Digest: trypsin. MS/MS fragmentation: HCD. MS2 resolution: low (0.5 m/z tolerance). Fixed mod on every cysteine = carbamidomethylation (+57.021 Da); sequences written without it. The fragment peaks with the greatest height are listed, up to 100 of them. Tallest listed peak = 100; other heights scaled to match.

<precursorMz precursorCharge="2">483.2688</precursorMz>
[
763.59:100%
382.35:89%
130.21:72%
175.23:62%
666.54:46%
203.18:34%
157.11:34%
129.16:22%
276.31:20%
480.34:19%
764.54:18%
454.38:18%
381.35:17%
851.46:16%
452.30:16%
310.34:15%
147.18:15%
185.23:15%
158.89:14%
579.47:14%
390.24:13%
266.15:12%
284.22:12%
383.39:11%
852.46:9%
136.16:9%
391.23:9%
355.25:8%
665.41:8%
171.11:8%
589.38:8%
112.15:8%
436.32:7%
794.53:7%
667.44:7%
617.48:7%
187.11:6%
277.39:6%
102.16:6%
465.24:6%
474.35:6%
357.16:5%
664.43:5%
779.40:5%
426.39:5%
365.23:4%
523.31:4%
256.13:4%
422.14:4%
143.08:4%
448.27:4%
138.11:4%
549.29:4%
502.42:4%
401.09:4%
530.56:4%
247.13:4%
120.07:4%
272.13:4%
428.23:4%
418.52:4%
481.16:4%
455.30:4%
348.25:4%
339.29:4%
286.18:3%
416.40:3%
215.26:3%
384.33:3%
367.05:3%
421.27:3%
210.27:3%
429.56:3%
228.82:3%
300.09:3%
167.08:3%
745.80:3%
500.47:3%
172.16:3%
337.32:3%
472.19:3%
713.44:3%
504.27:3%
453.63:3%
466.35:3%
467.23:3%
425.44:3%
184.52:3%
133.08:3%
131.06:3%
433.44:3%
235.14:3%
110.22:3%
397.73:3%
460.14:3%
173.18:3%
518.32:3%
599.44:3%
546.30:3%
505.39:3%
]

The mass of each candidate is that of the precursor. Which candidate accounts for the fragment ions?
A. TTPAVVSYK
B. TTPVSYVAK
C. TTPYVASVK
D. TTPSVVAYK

D; TTPSVVAYK.

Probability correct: 99%
Interpreted peaks: 129.16 y1-H2O; 130.21 y1-NH3; 136.16 imm(Y); 147.18 y1; 175.23 a2; 185.23 b2-H2O; 203.18 b2; 310.34 y2; 381.35 y3; 382.35 y7^2+; 480.34 y4; 481.16 y4 isotope; 579.47 y5; 666.54 y6; 667.44 y6 isotope; 763.59 y7; 764.54 y7 isotope